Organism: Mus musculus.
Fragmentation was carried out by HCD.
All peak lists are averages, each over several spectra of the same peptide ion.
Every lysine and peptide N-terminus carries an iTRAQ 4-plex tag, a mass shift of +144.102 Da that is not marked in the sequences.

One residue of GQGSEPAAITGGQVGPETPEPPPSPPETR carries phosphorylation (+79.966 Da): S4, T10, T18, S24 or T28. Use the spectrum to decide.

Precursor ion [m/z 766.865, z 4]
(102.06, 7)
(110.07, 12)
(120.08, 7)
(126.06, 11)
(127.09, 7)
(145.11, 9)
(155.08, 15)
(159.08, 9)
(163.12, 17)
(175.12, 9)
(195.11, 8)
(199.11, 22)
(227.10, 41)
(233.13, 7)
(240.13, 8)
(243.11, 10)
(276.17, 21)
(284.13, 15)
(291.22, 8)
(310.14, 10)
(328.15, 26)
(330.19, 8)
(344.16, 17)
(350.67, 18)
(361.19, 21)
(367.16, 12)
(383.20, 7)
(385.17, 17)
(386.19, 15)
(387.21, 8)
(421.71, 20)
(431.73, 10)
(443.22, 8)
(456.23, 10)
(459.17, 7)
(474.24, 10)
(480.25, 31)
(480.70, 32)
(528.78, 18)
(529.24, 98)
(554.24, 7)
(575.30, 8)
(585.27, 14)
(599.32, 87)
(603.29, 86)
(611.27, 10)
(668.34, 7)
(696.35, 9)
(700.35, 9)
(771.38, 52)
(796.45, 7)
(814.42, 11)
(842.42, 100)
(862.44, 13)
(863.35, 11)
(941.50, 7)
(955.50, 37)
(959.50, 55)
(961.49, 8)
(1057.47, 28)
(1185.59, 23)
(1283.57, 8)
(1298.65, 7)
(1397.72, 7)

Ion evidence (y_2 at 276.17 and y_5 at 599.32) fits S24, not T28. Localization to S24 is in line with y_9 2+ at 529.24, y_9 at 1057.47 and y_11 at 1283.57; localization to T18 is not. Fits S24, not T10: y_9 2+ at 529.24, y_9 at 1057.47 and y_11 at 1283.57. Site assignment: S24 (GQGSEPAAITGGQVGPETPEPPPS[Phospho]PPETR).

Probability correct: 99%
Ion assignments: 102.06: Imm-E | 127.09: internal GP-CO | 145.11: tag ion | 155.08: internal GP | 159.08: internal TG | 175.12: y_1 | 195.11: internal PP | 199.11: internal TP | 227.10: internal EP | 240.13: internal PAA | 243.11: internal GGQ | 276.17: y_2 | 284.13: internal GPE | 310.14: internal PET-H2O | 328.15: internal PET | 330.19: b_2 | 344.16: internal TGGQ | 383.20: y_7-H3PO4 2+ | 385.17: internal SEPA | 387.21: b_3 | 431.73: y_8-H3PO4 2+ | 456.23: b_4-H2O | 459.17: internal PPPS[Phospho] | 474.24: b_4 | 480.25: y_9-H3PO4 2+ | 529.24: y_9 2+ | 554.24: internal PETPE | 575.30: a_5 | 585.27: b_5-H2O | 599.32: y_5 | 603.29: b_5 | 668.34: y_6-H3PO4 | 700.35: b_6 | 771.38: b_7 | 814.42: a_8 | 842.42: b_8 | 862.44: y_8-H3PO4 | 955.50: b_9 | 959.50: y_9-H3PO4 | 1057.47: y_9 | 1185.59: y_11-H3PO4 | 1283.57: y_11 | 1298.65: b_13 | 1397.72: b_14